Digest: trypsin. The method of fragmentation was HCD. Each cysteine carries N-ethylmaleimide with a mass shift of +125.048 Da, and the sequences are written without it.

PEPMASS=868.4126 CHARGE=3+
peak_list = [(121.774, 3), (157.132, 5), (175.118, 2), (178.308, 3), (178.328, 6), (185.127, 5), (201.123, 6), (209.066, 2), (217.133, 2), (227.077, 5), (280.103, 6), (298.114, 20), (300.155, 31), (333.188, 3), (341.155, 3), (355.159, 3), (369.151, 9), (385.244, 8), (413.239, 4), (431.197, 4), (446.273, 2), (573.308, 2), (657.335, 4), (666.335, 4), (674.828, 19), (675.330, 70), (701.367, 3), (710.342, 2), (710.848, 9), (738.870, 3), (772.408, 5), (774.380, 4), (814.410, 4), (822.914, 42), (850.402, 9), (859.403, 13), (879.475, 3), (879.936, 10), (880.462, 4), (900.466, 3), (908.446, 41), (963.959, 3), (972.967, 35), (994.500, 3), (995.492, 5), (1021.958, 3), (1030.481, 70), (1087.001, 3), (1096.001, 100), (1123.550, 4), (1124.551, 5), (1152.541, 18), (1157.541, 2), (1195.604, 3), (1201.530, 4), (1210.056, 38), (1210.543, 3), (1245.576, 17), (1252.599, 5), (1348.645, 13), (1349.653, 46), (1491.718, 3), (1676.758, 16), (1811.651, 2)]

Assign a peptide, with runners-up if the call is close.
IADIMDEGNPAYREQQAQAQQAR 99%

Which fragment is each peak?
ion	m/z
y19++	1096.00
y18++	1030.48
y14++	822.91
y16++	908.45
y21++	1210.06
y17++	972.97
b3	300.16
y20++	1152.54
y22++	1245.58
y15++	879.94
a4	385.24
a2	157.13
y7	772.41
b2	185.13
internal-ADIM	431.20
b4	413.24
y11++	657.34
y13++	774.38
y14-NH3++	814.41
y21-NH3++	1201.53
y17-H2O++	963.96
y19-H2O++	1087.00
y18-NH3++	1021.96
y6	701.37
y12++	738.87
y8	900.47
y1	175.12
y5	573.31

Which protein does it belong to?
Protein kinase-like domain-containing protein (FGENESH: predicted gene_8.143, A0A0K3CIG7, Rhodotorula toruloides), residues 526 to 548.

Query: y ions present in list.
y1, y5, y6, y7, y8, y11, y12, y13, y14, y15, y16, y17, y18, y19, y20, y21 and y22.